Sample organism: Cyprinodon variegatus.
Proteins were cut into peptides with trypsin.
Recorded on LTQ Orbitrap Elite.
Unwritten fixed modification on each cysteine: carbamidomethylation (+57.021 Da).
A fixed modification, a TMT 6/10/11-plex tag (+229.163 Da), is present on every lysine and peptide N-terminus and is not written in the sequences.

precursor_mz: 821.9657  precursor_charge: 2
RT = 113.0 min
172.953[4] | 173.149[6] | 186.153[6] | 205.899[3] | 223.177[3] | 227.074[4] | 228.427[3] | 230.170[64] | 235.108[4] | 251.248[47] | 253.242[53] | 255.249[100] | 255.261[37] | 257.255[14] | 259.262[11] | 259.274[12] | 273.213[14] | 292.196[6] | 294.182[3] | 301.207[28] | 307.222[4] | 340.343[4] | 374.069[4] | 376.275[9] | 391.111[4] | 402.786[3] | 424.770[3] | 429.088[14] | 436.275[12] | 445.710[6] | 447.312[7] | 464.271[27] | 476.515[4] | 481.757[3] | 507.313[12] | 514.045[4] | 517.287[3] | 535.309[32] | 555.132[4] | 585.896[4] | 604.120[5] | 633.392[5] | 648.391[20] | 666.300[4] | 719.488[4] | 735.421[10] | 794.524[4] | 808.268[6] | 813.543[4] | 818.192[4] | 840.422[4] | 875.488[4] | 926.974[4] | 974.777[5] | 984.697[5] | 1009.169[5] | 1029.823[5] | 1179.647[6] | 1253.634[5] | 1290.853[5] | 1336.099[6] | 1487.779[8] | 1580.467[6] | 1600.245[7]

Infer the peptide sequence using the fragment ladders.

Converting the precursor at m/z 821.9657 (2+) to neutral mass gives 1641.917 Da.

y ladder, read from the C-terminal end, beginning with water plus a proton (19.018):
y1 376.275: +357.257 = K(+229.16)
y2 447.312: +71.037 = A
y3 633.392: +186.080 = W
y 1179.647: +546.255 = a gap, left open
Delta (MH+ - last y): 463.28 = a gap, perhaps A + Y, or F + S, or H + P, after taking off the terminal +229.16

b ladder, read from the N-terminal end, beginning with a proton (1.007):
b1 301.207: +300.200 = A with the terminal +229.16
b2 464.271: +163.064 = Y
b3 535.309: +71.038 = A
b4 648.391: +113.082 = L/I
b5 735.421: +87.030 = S

Given the precursor mass, the b ion at 735.421 and the y ion at 633.392 break bonds that are 275.12 apart: a gap, perhaps F + Q

What the steps support is AYALS[275.12 Da]WAK; they leave the rest open. I and L are not distinguished.

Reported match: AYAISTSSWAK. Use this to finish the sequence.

Gap 275.12 -> TSS (275.112)
Calculated mass 1641.913 Da; observed 1641.917 Da.

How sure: firm
Fragment assignments:
230.17: cleaved tag
273.21: a1
301.21: b1
376.28: y1
436.28: a2
447.31: y2
464.27: b2
507.31: a3
535.31: b3
633.39: y3
648.39: b4
735.42: b5
1179.65: y9